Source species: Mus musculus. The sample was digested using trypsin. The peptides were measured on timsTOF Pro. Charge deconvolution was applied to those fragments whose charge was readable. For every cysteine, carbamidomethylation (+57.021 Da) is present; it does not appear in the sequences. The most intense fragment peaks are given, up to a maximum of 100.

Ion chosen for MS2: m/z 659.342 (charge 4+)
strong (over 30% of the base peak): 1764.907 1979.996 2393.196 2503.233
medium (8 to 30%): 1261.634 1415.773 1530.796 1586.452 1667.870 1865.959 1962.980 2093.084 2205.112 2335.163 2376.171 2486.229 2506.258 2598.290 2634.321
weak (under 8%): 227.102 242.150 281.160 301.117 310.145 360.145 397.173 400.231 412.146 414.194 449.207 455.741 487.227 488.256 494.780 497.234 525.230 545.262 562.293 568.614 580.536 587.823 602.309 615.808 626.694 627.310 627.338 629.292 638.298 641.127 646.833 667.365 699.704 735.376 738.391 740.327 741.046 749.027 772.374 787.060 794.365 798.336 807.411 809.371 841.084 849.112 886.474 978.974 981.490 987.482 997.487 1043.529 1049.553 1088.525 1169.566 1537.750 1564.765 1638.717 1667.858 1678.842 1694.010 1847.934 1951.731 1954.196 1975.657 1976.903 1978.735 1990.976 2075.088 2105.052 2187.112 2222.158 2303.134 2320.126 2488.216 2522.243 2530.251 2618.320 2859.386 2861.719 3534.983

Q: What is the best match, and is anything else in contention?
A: LQGDQINTPHDVLVEYQQRPQR (near certain)

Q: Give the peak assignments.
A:
y(14)+: 1764.907
y(16)+: 1979.996
y(20)+: 2393.196
y(21)-H2O+: 2503.233
y(15)+: 1865.959
y(17)+: 2093.084
y(16)-NH3+: 1962.980
b(14)+: 1530.796
y(20)-NH3+: 2376.171
y(11)+: 1415.773
precursor+: 2634.321
y(13)+: 1667.858
b(2)+: 242.150
y(15)-H2O+: 1847.934
y(17)-H2O+: 2075.088
b(5)-NH3+: 525.230
b(4)+: 414.194
y(18)+++: 741.046
y(9)++: 602.309
int PHDVL: 562.293
y(16)-H2O++: 981.490
y(21)+++: 841.084
y(3)+: 400.231
b(3)-H2O+: 281.160
y(7)++: 488.256
b(4)-NH3+: 397.173
y(5)-NH3+: 667.365

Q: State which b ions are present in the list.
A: b2, b4 and b14.